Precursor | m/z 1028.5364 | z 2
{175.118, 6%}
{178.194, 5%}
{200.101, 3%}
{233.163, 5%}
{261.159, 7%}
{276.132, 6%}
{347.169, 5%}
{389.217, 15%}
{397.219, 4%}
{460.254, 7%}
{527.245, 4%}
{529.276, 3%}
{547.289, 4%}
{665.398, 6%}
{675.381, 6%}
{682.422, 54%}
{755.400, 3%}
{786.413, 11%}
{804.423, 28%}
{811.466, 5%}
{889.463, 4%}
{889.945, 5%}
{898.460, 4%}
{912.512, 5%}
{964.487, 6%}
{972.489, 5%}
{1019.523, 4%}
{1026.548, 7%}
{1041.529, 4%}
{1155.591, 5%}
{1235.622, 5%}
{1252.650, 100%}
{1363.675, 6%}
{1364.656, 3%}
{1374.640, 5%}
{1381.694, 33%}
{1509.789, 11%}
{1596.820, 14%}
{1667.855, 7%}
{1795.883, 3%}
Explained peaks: 175.118 (y1 +R) | 682.422 (y6) | 811.466 (y7 +E) | 912.512 (y8 +T) | 1026.548 (y9 +N) | 1155.591 (y10 +E) | 1252.650 (y11 +P) | 1381.694 (y12 +E) | 1509.789 (y13 +K) | 755.400 (y13^2+) | 1596.820 (y14 +S) | 1667.855 (y15 +A) | 898.460 (y16^2+ +Q) | 261.159 (b2 +IF) | 389.217 (b3 +Q) | 460.254 (b4 +A) | 547.289 (b5 +S) | 675.381 (b6 +K) | 804.423 (b7 +E) | 1374.640 (b12) | 665.398 (y6-17) | 1235.622 (y11-17) | 1363.675 (y12-18) | 1364.656 (y12-17) | 889.463 (y16-18^2+) | 889.945 (y16-17^2+) | 529.276 (b5-18) | 786.413 (b7-18) | 233.163 (a2) | 1019.523 (parent-18^2+) | 200.101 (int QA) | 276.132 (int FQ) | 347.169 (int FQA)
Assignment: IFQASKEPENTEPPTVIR
Reliability: firm, 99%
Modifications: none; Formula: C91H146N24O30; Mass error: -2.6 ppm; Matched intensity: 93%; Species: Homo sapiens; Stretches of unproven order: I1-F2, P13-I17

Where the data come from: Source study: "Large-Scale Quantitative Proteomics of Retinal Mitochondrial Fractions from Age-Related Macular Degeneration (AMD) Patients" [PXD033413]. The analysed material came from Homo sapiens. The protease here was trypsin. The instrument was Orbitrap Fusion Lumos.